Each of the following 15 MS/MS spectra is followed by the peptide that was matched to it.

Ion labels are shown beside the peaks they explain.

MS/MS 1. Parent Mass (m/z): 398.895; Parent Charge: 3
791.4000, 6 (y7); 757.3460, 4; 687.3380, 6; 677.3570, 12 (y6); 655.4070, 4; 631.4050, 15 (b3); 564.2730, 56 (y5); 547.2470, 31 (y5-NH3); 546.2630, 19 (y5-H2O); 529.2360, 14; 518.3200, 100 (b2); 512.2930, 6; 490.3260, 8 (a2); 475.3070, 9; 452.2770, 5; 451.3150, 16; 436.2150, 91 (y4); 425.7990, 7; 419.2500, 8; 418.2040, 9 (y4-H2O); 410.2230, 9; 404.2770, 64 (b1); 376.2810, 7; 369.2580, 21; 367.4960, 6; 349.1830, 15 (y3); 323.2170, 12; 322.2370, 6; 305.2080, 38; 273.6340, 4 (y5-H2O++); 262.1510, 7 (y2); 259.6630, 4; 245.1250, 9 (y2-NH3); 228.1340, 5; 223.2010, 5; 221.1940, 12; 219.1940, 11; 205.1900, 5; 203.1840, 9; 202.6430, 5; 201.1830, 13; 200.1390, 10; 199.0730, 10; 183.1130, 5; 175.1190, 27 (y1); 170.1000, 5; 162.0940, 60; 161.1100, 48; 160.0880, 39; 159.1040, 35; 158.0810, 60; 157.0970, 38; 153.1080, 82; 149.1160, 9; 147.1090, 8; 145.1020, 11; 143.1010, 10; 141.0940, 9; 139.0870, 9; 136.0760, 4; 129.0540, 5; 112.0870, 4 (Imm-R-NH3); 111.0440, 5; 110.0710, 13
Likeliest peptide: (itraq8)-VNLQSSSR, confident, 99%
Calculated monoisotopic mass: 1193.6671 Da
Protein's organism: Phaeodactylum tricornutum

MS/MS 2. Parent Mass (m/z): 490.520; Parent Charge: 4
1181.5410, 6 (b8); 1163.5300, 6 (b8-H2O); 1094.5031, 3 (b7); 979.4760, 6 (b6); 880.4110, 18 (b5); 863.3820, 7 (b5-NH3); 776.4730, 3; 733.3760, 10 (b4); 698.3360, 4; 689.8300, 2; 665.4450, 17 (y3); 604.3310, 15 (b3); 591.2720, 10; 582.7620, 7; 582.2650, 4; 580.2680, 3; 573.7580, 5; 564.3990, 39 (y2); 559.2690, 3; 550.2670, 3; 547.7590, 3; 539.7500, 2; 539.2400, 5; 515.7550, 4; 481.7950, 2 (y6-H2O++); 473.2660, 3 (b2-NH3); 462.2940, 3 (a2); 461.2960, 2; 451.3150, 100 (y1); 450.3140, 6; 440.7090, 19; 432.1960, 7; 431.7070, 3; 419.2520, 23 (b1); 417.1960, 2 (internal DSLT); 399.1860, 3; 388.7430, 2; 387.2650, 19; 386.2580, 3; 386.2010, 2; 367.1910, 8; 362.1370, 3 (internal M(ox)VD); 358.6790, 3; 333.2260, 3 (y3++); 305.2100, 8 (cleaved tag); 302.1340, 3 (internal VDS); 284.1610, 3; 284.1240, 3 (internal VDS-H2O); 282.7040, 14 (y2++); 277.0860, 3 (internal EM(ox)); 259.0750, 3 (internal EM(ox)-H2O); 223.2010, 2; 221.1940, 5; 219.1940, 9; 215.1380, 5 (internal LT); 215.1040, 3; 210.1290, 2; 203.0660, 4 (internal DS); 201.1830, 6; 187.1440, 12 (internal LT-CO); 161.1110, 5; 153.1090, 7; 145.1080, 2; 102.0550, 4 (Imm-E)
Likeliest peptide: (itraq8)-NANEM(ox)VDSLTLK(itraq8), confident, 99%
Calculated monoisotopic mass: 1958.0604 Da
Protein's organism: Phaeodactylum tricornutum

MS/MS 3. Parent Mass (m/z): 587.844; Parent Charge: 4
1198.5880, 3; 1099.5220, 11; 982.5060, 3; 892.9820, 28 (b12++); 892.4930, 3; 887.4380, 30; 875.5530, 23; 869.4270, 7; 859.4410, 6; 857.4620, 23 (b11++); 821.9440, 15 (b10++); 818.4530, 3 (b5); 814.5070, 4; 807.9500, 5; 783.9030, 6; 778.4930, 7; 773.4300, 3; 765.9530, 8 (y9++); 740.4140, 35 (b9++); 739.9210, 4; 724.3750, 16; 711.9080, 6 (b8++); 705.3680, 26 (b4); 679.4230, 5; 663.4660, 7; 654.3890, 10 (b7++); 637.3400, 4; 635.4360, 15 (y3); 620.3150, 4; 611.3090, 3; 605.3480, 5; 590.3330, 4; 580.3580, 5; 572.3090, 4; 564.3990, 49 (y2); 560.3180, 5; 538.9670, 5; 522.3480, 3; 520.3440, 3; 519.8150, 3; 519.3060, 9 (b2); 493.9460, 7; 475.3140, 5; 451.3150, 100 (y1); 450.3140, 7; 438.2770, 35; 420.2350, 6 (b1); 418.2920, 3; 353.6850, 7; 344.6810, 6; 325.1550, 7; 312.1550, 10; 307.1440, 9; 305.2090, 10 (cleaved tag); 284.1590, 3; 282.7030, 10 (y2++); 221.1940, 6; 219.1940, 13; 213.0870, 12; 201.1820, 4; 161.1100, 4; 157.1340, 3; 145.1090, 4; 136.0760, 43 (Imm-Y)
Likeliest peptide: (itraq8)-DVADLGK(itraq8)DGYAAIK(itraq8), confident, 99%
Calculated monoisotopic mass: 2347.3515 Da
Protein's organism: Phaeodactylum tricornutum

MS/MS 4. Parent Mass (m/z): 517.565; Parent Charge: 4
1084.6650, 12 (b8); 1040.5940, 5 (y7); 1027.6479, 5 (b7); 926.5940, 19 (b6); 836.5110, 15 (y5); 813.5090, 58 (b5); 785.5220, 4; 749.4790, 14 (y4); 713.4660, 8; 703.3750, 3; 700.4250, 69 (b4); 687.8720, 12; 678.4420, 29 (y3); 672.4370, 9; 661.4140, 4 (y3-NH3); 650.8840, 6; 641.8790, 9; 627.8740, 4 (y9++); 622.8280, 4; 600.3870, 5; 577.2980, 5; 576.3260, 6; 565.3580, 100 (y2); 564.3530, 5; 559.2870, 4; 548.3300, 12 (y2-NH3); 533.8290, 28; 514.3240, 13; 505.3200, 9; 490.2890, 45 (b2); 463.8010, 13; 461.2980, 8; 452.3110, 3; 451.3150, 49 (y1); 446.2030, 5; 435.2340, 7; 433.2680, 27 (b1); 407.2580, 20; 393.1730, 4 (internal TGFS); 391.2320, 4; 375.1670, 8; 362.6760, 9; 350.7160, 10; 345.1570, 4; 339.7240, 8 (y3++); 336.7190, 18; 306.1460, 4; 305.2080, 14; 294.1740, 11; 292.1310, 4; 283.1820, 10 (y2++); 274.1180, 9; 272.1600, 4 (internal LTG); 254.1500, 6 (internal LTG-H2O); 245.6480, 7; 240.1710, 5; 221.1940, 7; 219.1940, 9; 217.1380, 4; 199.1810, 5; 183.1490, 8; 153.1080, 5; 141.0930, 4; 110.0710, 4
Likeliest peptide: (itraq8)-QGPIILTGFSALNK(itraq8), confident, 99%
Calculated monoisotopic mass: 2066.2349 Da
Protein's organism: Phaeodactylum tricornutum

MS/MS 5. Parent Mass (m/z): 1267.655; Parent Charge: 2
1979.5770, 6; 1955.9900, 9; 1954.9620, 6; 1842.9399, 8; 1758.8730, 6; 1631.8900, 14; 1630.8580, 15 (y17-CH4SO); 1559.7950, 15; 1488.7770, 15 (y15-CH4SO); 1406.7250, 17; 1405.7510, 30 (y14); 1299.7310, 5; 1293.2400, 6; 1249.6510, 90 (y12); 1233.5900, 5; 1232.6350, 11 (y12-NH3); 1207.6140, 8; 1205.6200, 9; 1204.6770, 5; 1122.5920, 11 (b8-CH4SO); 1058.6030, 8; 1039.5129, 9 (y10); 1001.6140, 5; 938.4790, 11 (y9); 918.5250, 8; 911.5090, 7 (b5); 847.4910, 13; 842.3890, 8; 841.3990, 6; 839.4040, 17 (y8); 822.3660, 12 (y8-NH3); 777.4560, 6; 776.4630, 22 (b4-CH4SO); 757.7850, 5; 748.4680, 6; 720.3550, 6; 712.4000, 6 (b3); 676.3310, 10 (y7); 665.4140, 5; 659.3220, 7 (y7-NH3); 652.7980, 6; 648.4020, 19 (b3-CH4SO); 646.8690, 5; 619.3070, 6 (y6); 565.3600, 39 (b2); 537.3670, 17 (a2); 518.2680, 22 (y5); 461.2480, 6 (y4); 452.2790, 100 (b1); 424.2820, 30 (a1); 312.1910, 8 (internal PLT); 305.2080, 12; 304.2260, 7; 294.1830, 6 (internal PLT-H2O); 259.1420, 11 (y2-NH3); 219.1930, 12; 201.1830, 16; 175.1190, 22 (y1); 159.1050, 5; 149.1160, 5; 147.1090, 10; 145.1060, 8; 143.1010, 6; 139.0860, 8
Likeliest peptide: (itraq8)-FLM(ox)QAAM(ox)GVPLTVYGTGGQTR, confident, 99%
Calculated monoisotopic mass: 2533.2976 Da
Protein's organism: Phaeodactylum tricornutum

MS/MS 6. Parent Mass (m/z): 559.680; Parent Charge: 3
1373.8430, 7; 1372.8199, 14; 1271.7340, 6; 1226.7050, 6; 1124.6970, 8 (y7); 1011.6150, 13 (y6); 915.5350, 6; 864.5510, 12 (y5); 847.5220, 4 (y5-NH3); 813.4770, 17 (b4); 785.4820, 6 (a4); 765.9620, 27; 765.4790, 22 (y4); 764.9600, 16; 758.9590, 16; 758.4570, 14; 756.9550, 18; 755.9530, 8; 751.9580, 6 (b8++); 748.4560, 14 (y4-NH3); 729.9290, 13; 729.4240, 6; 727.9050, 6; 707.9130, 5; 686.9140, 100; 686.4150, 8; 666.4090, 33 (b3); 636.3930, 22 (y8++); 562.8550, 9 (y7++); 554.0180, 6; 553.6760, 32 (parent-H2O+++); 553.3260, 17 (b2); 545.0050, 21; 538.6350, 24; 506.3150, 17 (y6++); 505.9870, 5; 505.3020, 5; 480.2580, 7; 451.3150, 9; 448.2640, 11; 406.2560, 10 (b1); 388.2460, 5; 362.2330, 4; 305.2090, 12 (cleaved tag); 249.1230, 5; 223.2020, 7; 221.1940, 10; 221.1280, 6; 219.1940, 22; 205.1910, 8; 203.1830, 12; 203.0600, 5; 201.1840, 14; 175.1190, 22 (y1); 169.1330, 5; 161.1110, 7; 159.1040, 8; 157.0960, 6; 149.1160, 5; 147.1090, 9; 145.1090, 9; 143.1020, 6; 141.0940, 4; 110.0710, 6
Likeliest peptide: (itraq8)-TFLFVGTK(itraq8)R, confident, 99%
Calculated monoisotopic mass: 1676.0235 Da
Protein's organism: Phaeodactylum tricornutum

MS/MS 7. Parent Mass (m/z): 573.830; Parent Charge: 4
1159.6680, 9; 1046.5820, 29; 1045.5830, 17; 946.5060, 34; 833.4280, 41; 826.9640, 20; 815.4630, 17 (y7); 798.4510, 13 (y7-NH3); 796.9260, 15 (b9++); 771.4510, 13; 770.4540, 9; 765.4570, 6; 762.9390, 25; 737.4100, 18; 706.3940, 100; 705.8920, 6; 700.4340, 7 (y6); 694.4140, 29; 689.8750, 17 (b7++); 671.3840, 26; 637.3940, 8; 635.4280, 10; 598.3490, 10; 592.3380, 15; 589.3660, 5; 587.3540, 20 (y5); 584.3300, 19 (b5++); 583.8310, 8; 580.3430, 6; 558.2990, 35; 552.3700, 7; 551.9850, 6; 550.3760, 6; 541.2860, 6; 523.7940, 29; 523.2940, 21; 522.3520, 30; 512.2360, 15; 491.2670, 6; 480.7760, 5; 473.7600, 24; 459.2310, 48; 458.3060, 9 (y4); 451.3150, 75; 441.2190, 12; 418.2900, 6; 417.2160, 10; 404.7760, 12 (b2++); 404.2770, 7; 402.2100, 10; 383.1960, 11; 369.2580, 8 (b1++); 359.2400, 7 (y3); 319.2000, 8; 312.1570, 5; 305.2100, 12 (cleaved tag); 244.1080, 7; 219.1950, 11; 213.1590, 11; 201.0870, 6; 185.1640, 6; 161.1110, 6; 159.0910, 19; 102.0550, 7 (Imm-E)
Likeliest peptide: (itraq8)-K(itraq8)APM(ox)DPNVDLEVLAR, probable, 90%
Calculated monoisotopic mass: 2291.2769 Da
Protein's organism: Phaeodactylum tricornutum

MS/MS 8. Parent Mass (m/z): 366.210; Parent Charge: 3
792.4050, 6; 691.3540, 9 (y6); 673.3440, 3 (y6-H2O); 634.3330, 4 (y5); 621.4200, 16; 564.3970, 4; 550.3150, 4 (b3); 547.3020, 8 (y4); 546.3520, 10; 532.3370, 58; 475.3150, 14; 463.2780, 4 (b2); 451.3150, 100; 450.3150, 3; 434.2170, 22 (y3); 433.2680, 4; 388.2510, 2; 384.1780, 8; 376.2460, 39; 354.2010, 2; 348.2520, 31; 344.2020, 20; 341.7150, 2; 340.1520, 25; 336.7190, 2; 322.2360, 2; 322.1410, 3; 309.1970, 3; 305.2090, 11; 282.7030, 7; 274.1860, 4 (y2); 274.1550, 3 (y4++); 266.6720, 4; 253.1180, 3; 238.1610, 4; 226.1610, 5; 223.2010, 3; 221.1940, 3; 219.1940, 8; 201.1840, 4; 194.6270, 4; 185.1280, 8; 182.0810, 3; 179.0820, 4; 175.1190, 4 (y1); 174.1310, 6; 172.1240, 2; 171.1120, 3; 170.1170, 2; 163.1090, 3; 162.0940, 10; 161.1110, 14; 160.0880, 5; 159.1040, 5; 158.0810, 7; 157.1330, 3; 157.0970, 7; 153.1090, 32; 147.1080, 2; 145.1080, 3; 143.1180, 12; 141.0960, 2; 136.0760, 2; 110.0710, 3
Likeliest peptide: (itraq8)-TGSLC(cam)VR, probable, 90%
Calculated monoisotopic mass: 1095.6013 Da

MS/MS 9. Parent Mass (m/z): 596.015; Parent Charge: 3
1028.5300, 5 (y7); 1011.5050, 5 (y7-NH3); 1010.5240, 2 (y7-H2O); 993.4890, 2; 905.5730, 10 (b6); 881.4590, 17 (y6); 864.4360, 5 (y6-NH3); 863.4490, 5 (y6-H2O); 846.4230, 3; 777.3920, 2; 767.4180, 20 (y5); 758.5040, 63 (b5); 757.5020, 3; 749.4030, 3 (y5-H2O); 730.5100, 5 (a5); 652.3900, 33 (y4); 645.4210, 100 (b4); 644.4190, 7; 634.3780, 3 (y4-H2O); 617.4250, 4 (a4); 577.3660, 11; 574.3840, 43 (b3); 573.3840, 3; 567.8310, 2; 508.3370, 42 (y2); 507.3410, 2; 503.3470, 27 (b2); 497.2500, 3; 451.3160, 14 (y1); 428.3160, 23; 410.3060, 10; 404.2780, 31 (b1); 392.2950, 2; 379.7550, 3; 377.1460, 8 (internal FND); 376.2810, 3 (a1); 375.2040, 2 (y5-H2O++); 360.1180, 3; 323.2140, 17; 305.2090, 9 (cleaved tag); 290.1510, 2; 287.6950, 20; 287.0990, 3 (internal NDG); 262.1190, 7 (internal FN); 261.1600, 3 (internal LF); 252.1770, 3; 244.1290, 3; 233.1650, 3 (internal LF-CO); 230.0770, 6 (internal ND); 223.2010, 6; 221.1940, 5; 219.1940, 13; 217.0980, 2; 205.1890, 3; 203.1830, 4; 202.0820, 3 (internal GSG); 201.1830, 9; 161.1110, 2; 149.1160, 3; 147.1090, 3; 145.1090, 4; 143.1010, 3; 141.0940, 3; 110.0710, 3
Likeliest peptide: (itraq8)-VVAALFNDGSGK(itraq8), confident, 99%
Calculated monoisotopic mass: 1785.0246 Da
Protein's organism: Phaeodactylum tricornutum

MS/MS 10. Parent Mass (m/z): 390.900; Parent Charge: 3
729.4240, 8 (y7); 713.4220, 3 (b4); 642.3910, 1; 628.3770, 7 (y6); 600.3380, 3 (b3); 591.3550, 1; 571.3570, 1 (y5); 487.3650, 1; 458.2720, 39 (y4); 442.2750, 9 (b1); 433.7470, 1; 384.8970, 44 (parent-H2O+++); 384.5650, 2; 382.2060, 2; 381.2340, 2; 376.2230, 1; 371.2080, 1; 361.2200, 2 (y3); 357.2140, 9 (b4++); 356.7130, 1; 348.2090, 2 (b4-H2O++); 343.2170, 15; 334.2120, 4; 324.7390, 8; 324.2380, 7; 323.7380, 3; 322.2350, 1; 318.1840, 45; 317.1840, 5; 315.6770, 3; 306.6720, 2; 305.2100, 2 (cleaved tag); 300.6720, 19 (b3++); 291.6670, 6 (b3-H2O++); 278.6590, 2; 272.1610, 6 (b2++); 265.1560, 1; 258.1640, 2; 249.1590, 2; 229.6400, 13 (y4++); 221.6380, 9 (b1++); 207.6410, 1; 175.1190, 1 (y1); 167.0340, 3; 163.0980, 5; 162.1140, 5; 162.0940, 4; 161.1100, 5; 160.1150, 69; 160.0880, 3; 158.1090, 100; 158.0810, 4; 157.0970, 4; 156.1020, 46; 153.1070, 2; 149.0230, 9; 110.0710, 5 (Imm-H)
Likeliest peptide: (itraq8)-HTGIPVSR, confident, 98%
Calculated monoisotopic mass: 1169.6824 Da
Protein's organism: Phaeodactylum tricornutum

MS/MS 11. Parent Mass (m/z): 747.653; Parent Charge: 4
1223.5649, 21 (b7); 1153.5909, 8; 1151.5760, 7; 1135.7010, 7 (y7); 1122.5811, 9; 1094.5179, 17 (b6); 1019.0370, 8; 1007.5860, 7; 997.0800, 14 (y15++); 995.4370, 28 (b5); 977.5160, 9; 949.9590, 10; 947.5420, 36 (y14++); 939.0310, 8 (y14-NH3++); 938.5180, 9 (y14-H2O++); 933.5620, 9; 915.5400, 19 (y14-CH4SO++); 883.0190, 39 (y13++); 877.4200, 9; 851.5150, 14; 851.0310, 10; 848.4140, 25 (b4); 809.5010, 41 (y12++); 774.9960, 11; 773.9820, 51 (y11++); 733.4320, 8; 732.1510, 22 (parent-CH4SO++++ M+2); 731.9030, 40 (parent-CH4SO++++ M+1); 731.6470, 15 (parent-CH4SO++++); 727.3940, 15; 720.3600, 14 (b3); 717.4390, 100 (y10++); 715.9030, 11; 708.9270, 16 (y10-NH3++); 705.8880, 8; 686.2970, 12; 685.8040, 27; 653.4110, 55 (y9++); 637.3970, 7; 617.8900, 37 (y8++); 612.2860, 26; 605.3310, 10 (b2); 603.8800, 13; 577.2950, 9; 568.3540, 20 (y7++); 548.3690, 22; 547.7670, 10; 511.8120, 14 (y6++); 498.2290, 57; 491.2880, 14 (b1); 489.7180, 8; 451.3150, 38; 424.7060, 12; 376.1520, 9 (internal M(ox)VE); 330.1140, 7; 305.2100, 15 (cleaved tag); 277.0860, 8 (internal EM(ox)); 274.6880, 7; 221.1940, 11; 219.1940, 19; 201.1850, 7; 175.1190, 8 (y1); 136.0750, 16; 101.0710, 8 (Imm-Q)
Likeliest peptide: (itraq8)-WNDQM(ox)VEM(ox)ALQAVLTVSQK(itraq8)R, confident, 99%
Calculated monoisotopic mass: 2986.5830 Da
Protein's organism: Phaeodactylum tricornutum

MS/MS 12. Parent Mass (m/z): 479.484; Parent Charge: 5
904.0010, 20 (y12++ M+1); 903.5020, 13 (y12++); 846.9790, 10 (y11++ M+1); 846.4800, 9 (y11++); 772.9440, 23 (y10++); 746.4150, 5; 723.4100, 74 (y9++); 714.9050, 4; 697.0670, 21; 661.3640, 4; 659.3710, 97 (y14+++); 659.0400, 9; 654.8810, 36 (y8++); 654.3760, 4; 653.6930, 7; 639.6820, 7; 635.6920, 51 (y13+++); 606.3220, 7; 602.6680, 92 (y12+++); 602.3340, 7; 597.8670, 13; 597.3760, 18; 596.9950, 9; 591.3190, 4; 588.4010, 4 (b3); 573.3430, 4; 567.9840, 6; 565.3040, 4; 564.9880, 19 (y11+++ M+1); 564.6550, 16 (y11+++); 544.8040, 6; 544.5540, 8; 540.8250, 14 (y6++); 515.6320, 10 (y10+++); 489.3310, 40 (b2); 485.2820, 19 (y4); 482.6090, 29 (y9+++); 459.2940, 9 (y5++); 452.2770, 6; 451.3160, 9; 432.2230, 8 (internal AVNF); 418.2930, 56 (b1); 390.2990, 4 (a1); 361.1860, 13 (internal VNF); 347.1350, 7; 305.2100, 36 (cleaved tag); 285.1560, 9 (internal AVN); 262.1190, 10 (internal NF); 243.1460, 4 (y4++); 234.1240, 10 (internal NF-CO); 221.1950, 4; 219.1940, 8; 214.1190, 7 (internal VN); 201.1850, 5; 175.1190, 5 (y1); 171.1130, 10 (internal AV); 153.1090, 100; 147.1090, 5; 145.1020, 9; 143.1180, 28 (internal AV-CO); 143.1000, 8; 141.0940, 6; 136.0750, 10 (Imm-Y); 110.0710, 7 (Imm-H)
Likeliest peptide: (itraq8)-LAVNFVHDLYK(itraq8)PNVR, confident, 99%
Calculated monoisotopic mass: 2392.3841 Da
Protein's organism: Phaeodactylum tricornutum

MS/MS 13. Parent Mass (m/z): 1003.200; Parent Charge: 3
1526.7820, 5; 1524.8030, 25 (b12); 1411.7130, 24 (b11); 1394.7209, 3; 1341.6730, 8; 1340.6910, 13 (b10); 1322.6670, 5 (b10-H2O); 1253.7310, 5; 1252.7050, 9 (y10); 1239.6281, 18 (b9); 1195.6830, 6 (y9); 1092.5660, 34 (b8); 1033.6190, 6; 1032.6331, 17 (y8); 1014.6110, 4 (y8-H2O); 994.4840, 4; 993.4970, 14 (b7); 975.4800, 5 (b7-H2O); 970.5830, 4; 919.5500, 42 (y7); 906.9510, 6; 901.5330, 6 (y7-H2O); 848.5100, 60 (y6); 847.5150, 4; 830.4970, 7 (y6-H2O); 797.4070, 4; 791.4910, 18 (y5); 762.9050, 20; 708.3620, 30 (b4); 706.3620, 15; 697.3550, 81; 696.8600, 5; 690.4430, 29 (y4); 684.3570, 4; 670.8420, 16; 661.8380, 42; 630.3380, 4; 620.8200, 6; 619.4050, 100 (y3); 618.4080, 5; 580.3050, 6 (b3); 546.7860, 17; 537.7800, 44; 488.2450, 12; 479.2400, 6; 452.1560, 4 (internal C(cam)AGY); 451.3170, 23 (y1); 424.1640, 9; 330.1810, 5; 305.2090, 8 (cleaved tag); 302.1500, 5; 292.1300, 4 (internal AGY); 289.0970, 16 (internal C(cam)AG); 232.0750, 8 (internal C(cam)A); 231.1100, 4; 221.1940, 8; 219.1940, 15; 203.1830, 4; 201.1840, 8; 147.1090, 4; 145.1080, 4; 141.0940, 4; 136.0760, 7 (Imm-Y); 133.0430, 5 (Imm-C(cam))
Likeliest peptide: (itraq8)-GAM(ox)QPSTVFTAIC(cam)AGYLAGTAPAK(itraq8), confident, 99%
Calculated monoisotopic mass: 3006.5768 Da
Protein's organism: Phaeodactylum tricornutum

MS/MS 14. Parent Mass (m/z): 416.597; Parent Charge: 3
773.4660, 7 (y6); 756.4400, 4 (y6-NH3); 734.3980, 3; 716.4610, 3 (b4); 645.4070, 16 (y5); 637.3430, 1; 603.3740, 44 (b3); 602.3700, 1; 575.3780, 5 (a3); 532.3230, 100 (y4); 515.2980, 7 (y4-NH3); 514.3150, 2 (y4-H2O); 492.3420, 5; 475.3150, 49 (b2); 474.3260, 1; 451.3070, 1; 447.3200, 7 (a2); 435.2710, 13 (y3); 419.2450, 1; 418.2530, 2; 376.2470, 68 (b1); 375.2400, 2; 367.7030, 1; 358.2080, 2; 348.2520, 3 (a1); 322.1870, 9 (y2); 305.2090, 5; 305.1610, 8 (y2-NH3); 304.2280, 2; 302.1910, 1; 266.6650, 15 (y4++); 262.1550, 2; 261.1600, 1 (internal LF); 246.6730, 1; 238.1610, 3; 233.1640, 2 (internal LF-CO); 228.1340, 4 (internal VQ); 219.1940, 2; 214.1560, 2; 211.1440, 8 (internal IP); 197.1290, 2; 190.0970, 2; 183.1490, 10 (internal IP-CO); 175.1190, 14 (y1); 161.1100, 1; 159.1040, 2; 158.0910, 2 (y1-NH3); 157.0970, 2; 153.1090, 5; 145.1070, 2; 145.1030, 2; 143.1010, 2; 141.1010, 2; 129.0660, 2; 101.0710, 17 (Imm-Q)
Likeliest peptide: (itraq8)-AVQIPLFR, confident, 99%
Calculated monoisotopic mass: 1246.7704 Da
Protein's organism: Phaeodactylum tricornutum

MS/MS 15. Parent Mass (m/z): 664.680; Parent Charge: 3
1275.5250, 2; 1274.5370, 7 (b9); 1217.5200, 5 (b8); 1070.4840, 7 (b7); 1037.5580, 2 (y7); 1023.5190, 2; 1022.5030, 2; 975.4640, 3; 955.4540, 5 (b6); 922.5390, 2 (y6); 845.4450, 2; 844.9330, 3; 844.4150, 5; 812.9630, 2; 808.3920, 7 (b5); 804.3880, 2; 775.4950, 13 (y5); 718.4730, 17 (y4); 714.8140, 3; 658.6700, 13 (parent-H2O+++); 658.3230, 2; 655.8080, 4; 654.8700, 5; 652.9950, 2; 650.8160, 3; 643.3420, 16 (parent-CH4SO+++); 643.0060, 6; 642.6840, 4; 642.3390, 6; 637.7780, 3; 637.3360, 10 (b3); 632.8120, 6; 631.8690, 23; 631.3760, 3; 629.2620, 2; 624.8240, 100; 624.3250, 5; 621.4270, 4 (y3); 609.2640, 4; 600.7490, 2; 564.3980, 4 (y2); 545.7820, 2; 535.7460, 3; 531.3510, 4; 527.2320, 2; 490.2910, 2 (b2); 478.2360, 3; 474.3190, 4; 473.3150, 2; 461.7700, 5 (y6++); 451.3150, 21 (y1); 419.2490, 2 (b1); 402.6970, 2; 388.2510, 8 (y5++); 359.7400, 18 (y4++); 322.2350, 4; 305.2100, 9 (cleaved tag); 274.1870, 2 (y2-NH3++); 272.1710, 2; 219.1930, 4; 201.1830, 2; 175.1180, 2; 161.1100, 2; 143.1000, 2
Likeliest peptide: (itraq8)-NAM(ox)GNFDM(ox)GPGLK(itraq8), confident, 99%
Calculated monoisotopic mass: 1991.0066 Da
Protein's organism: Phaeodactylum tricornutum

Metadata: Species of origin: Phaeodactylum tricornutum. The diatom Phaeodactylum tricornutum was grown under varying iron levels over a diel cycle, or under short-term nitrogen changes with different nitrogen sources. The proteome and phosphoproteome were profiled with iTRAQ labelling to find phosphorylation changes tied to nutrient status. The protease used was trypsin. The peptides were measured on LTQ Orbitrap Velos.